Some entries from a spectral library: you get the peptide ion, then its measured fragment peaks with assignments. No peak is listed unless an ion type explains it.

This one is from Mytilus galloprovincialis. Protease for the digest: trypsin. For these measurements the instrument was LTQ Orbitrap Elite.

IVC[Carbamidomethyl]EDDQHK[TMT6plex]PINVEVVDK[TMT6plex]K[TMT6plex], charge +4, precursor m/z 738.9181
110.071 14 imm H
133.043 13 imm C(cam)
185.165 36 a2
213.160 8 b2
230.170 100 tag ion
325.187 15 int. PIN
373.192 3 b3
376.275 14 y1
405.108 6 int. C[Carbamidomethyl]ED
520.133 10 int. C[Carbamidomethyl]EDD
553.299 6 int. PINVE
733.534 10 y2
799.997 4 y10(2+)
848.561 15 y3
947.633 12 y4
1046.697 7 y5
1175.737 18 y6
1388.852 12 y8
1501.940 5 y9
1598.985 16 y10
Est. probability: 99%